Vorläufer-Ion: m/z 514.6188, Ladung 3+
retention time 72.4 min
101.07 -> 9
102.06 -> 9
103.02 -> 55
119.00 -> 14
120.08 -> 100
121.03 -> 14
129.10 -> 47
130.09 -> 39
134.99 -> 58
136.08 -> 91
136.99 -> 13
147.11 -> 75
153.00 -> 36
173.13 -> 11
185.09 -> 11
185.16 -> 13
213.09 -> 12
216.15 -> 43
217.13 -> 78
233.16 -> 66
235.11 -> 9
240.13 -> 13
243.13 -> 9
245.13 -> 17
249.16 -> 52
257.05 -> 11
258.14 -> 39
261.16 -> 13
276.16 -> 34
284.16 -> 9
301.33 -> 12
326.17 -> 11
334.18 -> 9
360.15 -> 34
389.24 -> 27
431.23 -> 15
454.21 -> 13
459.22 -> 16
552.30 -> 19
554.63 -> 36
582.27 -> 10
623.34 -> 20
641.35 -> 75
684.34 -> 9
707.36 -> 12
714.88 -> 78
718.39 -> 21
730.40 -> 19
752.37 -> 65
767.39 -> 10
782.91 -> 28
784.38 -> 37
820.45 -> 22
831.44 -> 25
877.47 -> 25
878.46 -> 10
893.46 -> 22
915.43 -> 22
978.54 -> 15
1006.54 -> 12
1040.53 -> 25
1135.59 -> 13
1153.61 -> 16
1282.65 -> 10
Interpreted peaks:
147.11 y1
276.16 y2
389.24 y3
623.34 y5
641.35 y11^2
714.88 y12^2
261.16 b2
820.45 b7
1153.61 b10
129.10 y1-H2O
130.09 y1-NH3
258.14 y2-H2O
233.16 a2
235.11 int(AY)
243.13 int(LE)
101.07 Q immonium
102.06 E immonium
120.08 F immonium
136.08 Y immonium
Peptide call: IFFRAGQVAYLEK
Estimated confidence: 99%
Not ruled out: none
PTMs: none
Calculated monoisotopic mass: 1540.8402 Da
Mass error: -3.6 ppm
Cleavages seen: 7 of 12
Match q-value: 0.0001
Measured neutral mass: 1540.835 Da
Residues the ladder does not order: F3-Q7, A9-Y10
Probably mixed in: LYGIQGFCK (2+, m/z 514.76): b3 334.18, y4 454.21, y5 582.27, y7 752.37, y8 915.43

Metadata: This sample is of Mus musculus origin. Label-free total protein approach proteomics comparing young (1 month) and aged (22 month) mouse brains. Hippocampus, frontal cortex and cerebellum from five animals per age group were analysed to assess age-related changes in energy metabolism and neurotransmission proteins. Digestion was done with trypsin. For these measurements the instrument was Q Exactive HF and fragmentation was done by HCD.